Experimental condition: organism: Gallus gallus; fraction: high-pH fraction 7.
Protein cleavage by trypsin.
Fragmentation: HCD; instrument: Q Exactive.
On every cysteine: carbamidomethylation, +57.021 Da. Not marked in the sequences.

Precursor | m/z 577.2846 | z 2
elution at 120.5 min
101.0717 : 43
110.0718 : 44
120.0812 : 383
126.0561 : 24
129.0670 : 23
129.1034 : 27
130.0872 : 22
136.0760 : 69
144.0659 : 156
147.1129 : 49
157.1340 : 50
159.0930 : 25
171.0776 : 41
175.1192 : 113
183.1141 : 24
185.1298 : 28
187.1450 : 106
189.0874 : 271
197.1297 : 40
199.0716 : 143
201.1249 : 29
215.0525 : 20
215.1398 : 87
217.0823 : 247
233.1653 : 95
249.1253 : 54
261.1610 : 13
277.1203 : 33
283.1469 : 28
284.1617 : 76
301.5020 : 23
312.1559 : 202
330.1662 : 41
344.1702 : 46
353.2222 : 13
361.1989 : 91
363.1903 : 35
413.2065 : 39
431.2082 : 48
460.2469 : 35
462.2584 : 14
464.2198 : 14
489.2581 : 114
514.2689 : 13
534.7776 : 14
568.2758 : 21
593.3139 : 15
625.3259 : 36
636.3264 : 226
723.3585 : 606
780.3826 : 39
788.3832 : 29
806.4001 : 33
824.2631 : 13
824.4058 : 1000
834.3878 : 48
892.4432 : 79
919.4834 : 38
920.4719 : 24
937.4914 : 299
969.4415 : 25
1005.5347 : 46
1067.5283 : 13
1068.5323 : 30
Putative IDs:
1) DTLTSFQWR, probability 99%
Molecular formula: C52H76N14O16
Precursor mass error: -1.5 ppm
Intensity explained: 75%
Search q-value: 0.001
Protein: Protein DPCD (DPCD, A0A8V0ZAB4)
Taxon: Gallus gallus
Precursor neutral mass: 1152.555 Da
Peak labels:
  101.0717 Imm-Q
  120.0812 Imm-F
  159.0930 Imm-W
  175.1192 y1
  187.1450 int(TL-CO)
  189.0874 a2
  197.1297 int(TL-H2O)
  199.0716 b2-H2O
  215.1398 int(TL)
  217.0823 b2
  312.1559 b3-H2O
  330.1662 b3
  344.1702 y2-NH3
  361.1989 y2
  413.2065 b4-H2O
  460.2469 y7-H2O++
  489.2581 y3
  568.2758 prec-H2O++
  636.3264 y4
  723.3585 y5
  806.4001 y6-H2O
  824.4058 y6
  919.4834 y7-H2O
  920.4719 y7-NH3
  937.4914 y7